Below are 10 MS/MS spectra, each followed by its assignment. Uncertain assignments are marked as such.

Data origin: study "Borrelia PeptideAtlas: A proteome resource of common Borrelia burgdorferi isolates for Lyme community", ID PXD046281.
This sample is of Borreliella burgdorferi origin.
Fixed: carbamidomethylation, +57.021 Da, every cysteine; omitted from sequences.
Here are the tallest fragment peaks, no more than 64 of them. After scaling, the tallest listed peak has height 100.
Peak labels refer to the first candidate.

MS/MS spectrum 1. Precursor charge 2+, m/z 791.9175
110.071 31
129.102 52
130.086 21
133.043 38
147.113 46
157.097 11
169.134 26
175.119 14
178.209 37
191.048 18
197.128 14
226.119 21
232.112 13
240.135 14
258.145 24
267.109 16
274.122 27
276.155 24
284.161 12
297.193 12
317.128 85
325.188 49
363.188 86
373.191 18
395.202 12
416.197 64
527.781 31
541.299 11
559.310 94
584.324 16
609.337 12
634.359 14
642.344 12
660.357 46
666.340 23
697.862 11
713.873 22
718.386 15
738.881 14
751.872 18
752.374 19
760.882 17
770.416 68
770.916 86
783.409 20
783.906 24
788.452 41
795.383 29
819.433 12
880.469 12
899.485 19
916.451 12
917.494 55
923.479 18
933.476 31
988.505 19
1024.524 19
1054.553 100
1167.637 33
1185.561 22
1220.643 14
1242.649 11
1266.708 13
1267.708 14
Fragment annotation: 147.113 (y1+ +K), 276.155 (y2+ +E), 363.188 (y3+ +S), 559.310 (y5+ +PV), 660.357 (y6+ +T), 788.452 (y7+ +K), 917.494 (y8+ +E), 1054.553 (y9+ +H), 527.781 (y9++), 1167.637 (y10+ +L), 584.324 (y10++), 1266.708 (y11+ +V), 713.873 (y12++ +C), 129.102 (y1-H2O+), 130.086 (y1-NH3+), 258.145 (y2-H2O+), 541.299 (y5-H2O+), 642.344 (y6-H2O+), 899.485 (y8-H2O+), 169.134 (internal-PV-CO), 197.128 (internal-PV), 267.109 (internal-HE), 284.161 (internal-PVS), 373.191 (internal-CVL), 395.202 (internal-HEK), 110.071 (imm H), 133.043 (imm C(cam)), 1267.708 (y11+ M+1)
Likeliest peptide: [Acetyl]-LCVLHEKTPVSEK isolated at M+1
Probability correct: 99%

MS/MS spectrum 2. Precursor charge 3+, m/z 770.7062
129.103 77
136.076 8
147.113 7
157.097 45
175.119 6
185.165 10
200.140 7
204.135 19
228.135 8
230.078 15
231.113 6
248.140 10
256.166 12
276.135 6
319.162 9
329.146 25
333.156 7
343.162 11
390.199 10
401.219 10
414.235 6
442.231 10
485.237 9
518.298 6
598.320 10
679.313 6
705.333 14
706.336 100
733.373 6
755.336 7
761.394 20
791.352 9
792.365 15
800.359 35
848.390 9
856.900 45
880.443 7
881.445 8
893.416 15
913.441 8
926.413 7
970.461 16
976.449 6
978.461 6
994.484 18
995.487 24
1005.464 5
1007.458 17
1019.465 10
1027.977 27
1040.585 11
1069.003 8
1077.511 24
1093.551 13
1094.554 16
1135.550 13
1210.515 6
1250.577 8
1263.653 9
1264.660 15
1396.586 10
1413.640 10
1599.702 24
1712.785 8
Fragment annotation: 147.113 (y1+ +K), 204.135 (y2+ +G), 319.162 (y3+ +D), 390.199 (y4+ +A), 518.298 (y5+ +K), 792.365 (y8+ +GGC), 893.416 (y9+ +T), 1007.458 (y10+ +N), 1135.550 (y11+ +K), 1250.577 (y12+ +D), 1413.640 (y13+ +Y), 1599.702 (y15+ +GE), 800.359 (y15++), 1712.785 (y16+ +I), 856.900 (y16++), 913.441 (y17++ +I), 970.461 (y18++ +N), 1027.977 (y19++ +D), 1077.511 (y20++ +V), 129.103 (y1-H2O+), 791.352 (y15-H2O++), 848.390 (y16-NH3++), 1019.465 (y19-NH3++), 1069.003 (y20-NH3++), 329.146 (internal-VDN), 343.162 (internal-DNI), 401.219 (internal-KNTG), 442.231 (internal-VDNI), 136.076 (imm Y)
Likeliest peptide: [Acetyl]-IVDNIIGEYDKNTGGCKADGK isolated at M+1
Probability correct: 85%
Not ruled out: other (prob. 15%)

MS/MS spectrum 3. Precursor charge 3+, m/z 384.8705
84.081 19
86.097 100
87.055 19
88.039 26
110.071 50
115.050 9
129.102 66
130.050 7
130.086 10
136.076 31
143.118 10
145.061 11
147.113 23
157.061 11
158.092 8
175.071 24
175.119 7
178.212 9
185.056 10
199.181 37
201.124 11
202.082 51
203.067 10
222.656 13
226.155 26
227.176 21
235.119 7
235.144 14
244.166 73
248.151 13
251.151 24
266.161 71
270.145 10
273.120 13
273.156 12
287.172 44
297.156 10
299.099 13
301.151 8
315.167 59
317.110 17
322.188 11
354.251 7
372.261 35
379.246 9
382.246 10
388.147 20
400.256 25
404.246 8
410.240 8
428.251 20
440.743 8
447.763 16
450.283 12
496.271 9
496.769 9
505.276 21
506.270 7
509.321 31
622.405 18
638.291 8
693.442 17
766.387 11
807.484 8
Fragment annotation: none
Likeliest peptide: unidentified

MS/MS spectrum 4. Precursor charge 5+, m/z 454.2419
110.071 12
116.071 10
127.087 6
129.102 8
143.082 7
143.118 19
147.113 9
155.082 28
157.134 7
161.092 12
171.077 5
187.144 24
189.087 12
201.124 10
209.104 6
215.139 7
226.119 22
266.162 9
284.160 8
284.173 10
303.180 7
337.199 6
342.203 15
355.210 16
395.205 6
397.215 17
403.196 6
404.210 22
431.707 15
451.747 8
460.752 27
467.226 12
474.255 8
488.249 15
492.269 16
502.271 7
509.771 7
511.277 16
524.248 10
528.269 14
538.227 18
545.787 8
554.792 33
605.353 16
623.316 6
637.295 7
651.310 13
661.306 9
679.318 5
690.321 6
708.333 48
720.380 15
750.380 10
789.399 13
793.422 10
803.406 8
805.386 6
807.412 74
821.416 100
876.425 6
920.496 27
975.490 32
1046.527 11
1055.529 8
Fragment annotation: none
Likeliest peptide: unassigned

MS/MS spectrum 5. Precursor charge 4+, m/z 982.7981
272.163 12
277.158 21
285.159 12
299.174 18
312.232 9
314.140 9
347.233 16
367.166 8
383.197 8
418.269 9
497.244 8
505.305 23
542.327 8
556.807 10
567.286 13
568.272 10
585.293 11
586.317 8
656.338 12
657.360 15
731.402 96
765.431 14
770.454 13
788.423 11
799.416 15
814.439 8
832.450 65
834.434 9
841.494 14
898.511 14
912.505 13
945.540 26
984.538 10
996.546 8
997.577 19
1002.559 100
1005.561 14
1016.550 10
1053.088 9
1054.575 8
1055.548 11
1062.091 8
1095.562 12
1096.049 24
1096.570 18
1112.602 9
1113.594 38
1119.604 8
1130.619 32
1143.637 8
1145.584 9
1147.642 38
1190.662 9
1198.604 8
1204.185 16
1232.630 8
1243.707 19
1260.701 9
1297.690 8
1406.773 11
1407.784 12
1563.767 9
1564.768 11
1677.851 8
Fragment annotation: none
Likeliest peptide: no reliable match

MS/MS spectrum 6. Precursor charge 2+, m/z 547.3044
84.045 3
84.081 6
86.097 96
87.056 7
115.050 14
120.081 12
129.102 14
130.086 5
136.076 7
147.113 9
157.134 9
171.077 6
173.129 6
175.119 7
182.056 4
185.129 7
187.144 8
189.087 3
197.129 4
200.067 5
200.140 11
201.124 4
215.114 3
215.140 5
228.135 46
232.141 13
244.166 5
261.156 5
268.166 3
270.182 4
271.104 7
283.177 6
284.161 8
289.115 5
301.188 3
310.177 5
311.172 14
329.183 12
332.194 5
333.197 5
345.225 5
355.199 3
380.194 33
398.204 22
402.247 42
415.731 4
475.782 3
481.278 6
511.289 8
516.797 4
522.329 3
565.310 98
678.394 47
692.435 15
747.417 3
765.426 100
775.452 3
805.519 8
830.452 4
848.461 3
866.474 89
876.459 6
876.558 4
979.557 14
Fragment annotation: 175.119 (y1+ +R), 232.141 (y2+ +G), 345.225 (y3+ +I), 402.247 (y4+ +G), 565.310 (y5+ +Y), 678.394 (y6+ +I), 765.426 (y7+ +S), 866.474 (y8+ +T), 979.557 (y9+ +L), 215.114 (y2-NH3+), 747.417 (y7-H2O+), 848.461 (y8-H2O+), 481.278 (y9-H2O++), 310.177 (b3-H2O+), 171.077 (internal-TS-H2O), 173.129 (internal-SI-CO), 187.144 (internal-LT-CO), 189.087 (internal-TS), 197.129 (internal-LT-H2O), 201.124 (internal-SI), 215.140 (internal-LT), 228.135 (internal-GIG), 86.097 (imm L/I), 136.076 (imm Y)
Likeliest peptide: [Acetyl]-ALTSIYGIGR isolated at M+1
Probability correct: 90%

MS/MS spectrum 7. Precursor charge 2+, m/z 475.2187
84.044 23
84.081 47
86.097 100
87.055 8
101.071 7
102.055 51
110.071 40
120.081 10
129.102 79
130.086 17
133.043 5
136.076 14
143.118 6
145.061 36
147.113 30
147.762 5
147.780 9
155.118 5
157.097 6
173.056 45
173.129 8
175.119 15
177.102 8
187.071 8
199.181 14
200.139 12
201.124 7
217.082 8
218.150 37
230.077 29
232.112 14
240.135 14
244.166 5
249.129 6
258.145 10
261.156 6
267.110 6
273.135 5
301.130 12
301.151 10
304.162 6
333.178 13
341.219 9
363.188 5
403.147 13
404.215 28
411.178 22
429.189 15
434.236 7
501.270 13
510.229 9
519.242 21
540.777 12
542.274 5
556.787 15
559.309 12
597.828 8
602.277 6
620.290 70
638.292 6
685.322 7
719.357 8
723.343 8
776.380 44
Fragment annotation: 147.113 (y1+ +K), 218.150 (y2+ +A), 333.178 (y3+ +D), 404.215 (y4+ +A), 519.242 (y5+ +D), 620.290 (y6+ +T), 719.357 (y7+ +V), 776.380 (y8+ +G), 129.102 (y1-H2O+), 130.086 (y1-NH3+), 200.139 (y2-H2O+), 201.124 (y2-NH3+), 602.277 (y6-H2O+), 240.135 (internal-GVT-H2O), 258.145 (internal-GVT), 403.147 (internal-TDAD), 84.044 (imm E-H2O), 84.081 (imm K-NH3), 102.055 (imm E)
Likeliest peptide: [Acetyl]-EGVTDADAK isolated at M+2
Probability correct: 90%

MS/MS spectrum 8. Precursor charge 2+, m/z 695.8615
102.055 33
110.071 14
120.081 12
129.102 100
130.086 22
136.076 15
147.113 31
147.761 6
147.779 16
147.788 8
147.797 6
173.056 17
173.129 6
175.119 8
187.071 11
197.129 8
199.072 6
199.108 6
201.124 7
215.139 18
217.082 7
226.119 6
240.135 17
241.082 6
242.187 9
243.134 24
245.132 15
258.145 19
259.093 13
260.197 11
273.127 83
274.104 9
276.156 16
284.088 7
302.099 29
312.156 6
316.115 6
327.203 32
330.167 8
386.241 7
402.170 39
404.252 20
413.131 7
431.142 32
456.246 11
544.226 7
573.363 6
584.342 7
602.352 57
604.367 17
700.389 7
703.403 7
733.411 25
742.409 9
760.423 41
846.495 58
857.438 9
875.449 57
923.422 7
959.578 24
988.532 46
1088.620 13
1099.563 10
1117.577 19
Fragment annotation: 147.113 (y1+ +K), 276.156 (y2+ +E), 404.252 (y3+ +K), 604.367 (y5+ +SL), 733.411 (y6+ +E), 846.495 (y7+ +L), 959.578 (y8+ +I), 1088.620 (y9+ +E), 173.056 (b2+ +N[Deamidated]G), 302.099 (b3+ +E), 431.142 (b4+ +E), 544.226 (b5+ +I), 129.102 (y1-H2O+), 130.086 (y1-NH3+), 258.145 (y2-H2O+), 386.241 (y3-H2O+), 284.088 (b3-H2O+), 413.131 (b4-H2O+), 274.104 (a3+), 312.156 (internal-LES-H2O), 316.115 (internal-GEE), 330.167 (internal-LES), 102.055 (imm E)
Likeliest peptide: N[Deamidated]GEEILESLKEK isolated at M+1
Probability correct: 99%

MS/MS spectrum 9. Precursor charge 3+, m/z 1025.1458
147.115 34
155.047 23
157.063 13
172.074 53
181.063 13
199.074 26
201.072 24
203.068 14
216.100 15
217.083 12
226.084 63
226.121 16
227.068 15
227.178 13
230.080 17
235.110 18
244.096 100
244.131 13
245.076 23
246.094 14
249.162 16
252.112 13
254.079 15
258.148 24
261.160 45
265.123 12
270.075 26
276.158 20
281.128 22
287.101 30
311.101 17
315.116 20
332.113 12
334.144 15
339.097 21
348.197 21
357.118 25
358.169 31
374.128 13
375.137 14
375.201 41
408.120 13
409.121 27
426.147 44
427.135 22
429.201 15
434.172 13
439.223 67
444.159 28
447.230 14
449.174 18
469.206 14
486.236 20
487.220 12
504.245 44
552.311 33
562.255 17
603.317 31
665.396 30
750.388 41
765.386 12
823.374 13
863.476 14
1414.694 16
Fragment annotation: none
Likeliest peptide: none found

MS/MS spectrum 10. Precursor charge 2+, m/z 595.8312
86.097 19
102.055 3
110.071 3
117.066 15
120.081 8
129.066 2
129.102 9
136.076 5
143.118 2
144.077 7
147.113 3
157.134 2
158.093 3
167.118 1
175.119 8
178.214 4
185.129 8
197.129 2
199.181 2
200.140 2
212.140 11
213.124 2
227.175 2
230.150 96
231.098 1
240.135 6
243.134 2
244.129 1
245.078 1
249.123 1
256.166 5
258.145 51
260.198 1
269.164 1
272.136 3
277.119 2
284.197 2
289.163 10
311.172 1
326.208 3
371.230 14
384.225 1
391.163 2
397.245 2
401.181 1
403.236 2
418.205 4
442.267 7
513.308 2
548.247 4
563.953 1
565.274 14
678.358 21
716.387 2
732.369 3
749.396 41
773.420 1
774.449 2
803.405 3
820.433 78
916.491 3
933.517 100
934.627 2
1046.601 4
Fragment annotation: none
Likeliest peptide: not identified